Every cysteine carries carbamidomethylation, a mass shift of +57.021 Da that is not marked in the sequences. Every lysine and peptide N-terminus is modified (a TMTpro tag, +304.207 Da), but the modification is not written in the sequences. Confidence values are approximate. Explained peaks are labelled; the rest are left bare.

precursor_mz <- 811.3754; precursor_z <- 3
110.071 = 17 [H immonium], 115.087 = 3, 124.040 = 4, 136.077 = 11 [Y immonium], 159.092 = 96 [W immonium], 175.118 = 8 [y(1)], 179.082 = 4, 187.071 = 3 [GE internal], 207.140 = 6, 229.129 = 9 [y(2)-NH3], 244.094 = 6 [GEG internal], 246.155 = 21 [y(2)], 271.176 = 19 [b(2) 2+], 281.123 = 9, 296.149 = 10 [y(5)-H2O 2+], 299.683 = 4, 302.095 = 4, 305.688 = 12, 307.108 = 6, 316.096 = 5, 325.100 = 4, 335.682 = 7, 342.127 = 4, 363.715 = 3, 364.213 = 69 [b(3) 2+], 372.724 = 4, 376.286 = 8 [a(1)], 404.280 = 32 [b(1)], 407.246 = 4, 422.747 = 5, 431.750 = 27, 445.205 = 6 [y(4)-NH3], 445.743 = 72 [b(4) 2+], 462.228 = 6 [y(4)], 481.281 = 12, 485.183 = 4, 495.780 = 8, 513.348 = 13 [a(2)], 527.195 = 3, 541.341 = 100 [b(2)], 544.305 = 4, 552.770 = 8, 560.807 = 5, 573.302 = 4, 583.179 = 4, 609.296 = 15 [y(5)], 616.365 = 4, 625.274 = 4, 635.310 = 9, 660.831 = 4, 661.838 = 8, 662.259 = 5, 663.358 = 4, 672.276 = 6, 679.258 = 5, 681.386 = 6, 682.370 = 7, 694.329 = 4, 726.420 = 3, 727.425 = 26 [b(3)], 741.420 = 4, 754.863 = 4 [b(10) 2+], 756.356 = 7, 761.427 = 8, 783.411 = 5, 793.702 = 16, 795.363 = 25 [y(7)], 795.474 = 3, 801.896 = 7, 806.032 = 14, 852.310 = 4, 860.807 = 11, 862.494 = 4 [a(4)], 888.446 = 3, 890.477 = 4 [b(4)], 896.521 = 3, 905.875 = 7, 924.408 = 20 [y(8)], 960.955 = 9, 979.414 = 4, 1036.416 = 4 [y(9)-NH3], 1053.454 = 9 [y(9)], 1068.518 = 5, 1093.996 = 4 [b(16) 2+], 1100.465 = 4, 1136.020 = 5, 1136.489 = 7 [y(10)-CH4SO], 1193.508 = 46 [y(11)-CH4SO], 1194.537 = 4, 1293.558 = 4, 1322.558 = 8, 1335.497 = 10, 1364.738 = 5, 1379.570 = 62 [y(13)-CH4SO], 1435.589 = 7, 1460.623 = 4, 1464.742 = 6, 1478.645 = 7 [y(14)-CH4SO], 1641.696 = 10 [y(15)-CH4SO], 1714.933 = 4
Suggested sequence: VHWYVGEGM[Oxidation]EEGEFSEAR - 99%
PTMs: oxidation on M9; Elemental formula: C101[13C]7H155N25[15N]2O35S; Precursor mass error: -1.3 ppm; Bond coverage: 11 of 17; Precursor neutral mass: 2431.104 Da; Stretches of unproven order: V5-M9, G12-E13, S15-E16

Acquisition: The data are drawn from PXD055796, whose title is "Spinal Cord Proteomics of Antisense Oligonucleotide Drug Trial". Sample organism: Homo sapiens. For digestion, trypsin was used. Mass spectrometer Orbitrap Astral, fragmentation HCD.